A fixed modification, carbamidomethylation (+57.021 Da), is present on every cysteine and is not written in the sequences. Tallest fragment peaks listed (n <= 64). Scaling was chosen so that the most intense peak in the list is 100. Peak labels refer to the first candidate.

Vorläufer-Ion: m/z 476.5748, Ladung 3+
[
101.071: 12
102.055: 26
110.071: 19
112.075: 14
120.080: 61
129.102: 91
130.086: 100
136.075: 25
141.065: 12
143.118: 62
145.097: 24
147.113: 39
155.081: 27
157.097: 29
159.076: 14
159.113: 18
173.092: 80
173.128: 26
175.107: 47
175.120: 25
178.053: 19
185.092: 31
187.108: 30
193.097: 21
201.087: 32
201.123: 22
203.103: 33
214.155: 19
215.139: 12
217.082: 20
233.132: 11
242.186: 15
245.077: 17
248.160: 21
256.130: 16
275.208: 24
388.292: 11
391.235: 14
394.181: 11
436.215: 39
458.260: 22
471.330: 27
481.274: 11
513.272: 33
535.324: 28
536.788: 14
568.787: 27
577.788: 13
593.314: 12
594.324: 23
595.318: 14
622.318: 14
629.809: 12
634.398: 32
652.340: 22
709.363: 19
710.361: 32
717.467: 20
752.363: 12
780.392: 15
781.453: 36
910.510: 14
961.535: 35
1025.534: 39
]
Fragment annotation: y1-NH3 130.086, y1-H2O 129.102, imm(F) 120.080, a2 175.107, y8 1025.534, y1 147.113, y6 781.453, y8-CH4SO 961.535, b2 203.103, y8++ 513.272, y5 634.398, b2-H2O 185.092, y4 535.324, y9-H2O++ 568.787, y4-CH4SO 471.330, imm(E) 102.055, y2 275.208, y6-CH4SO 717.467, b3-H2O 256.130, y7 910.510, y6++ 391.235, y9++ 577.788, y8-CH4SO++ 481.274, internal FVM[+15.9949] 394.181, y3 388.292
ID: TTAEN[+0.9840]EFVM[+15.9949]LKK (confidence 0.99)
Calculated monoisotopic mass: 1426.7014 Da; Precursor error: +0.8 ppm; Explained intensity: 48%; Order not shown by the fragments: none

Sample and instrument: The specimen is from Mus musculus. Experimental condition: material: keratinocytes; genotype: Cre-inducible TurboID-MAP3K1 transgenic. Proteins were subjected to digestion with trypsin. The instrument in this experiment was Orbitrap Eclipse; ions were fragmented by HCD.